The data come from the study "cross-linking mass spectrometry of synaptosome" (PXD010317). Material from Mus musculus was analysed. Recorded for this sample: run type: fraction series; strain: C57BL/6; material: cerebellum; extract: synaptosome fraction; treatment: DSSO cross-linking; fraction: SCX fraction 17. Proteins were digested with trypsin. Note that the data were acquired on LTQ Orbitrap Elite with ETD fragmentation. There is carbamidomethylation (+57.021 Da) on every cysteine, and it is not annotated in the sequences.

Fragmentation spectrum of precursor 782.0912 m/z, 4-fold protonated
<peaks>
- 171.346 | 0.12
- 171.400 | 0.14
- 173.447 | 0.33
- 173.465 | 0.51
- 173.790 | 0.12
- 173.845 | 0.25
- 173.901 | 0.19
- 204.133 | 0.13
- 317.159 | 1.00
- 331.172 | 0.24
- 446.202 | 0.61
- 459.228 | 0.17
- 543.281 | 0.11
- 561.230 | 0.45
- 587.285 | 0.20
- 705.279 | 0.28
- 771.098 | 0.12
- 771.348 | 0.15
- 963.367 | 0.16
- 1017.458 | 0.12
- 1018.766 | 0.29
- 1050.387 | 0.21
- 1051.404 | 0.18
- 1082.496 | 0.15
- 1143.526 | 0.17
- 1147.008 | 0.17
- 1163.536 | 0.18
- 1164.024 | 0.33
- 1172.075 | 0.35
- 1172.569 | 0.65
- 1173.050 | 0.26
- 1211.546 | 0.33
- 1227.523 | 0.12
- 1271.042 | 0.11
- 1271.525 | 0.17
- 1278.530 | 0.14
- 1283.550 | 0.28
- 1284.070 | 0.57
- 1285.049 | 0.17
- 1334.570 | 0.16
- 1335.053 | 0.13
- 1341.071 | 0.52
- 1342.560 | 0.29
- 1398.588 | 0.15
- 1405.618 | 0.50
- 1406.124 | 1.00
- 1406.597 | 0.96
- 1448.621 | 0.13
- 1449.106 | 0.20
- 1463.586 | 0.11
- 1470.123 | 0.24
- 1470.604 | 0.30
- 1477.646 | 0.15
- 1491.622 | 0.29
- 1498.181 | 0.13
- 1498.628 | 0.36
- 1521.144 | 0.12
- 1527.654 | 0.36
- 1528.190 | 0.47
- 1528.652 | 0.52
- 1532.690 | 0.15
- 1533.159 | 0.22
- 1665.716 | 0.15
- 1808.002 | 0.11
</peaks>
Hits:
- GAGQQQSQEMMEVDRRVESEESGDEEGK: probable, 90%
Modifications: none; Elemental formula: C121H197N39O54S2; Matched intensity: 43%; Bonds covered: 13 of 27; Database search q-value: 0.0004; Species: Mus musculus; Measured neutral mass: 3124.336 Da; Residues the ladder does not order: G1-Q4, S7-R16, V17-E18, S22-G23
Marked peaks:
204.13 y2
317.16 z3
331.17 c4
446.20 z4
459.23 c5
561.23 z5
587.29 c6
705.28 z7
963.37 z9
1050.39 z10
1051.40 z10+H
1082.50 c19^2+
1147.01 c20^2+
1211.55 c21^2+
1278.53 z12
1283.55 c23^2+
1334.57 z23^2+
1341.07 c24^2+
1398.59 z24^2+
1405.62 c25^2+
1406.12 c25^2+ isotope
1470.12 c26^2+
1498.63 c27^2+